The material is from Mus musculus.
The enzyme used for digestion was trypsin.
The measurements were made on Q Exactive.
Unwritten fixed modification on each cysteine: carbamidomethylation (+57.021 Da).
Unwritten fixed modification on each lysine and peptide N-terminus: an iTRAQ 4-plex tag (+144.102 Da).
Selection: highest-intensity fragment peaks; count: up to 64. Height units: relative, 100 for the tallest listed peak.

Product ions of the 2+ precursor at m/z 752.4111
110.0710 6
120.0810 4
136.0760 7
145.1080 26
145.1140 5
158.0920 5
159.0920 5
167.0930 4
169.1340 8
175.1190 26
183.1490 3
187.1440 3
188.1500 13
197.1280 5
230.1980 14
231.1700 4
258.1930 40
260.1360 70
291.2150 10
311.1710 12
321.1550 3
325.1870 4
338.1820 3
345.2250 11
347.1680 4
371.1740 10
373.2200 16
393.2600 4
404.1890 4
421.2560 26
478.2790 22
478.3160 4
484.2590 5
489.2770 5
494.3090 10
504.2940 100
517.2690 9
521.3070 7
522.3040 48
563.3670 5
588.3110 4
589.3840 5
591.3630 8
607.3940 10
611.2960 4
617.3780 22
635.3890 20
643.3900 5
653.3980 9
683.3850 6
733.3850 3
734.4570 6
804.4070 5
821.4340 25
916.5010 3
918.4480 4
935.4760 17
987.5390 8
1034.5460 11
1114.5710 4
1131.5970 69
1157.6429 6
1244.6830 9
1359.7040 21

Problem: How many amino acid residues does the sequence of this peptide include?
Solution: 11 residues.

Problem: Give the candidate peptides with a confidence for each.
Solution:
- DIPVNPLCIYR (very strong, 99%)

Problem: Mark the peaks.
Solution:
- 136.0760: imm Y
- 145.1080: intact tag
- 158.0920: y1-NH3
- 175.1190: y1
- 260.1360: b1
- 311.1710: int(PVN)
- 321.1550: y2-NH3
- 325.1870: int(NPL)
- 338.1820: y2
- 345.2250: a2
- 371.1740: int(PLC)
- 373.2200: b2
- 484.2590: int(PLCI)
- 521.3070: int(PVNPL)
- 611.2960: y4
- 683.3850: b5
- 804.4070: y6-NH3
- 821.4340: y6
- 918.4480: y7-NH3
- 935.4760: y7
- 1034.5460: y8
- 1114.5710: y9-NH3
- 1131.5970: y9
- 1244.6830: y10

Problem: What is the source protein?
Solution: Antithrombin-III (Serpinc1, P32261), residues 47 to 57.

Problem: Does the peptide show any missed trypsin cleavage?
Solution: No site was missed.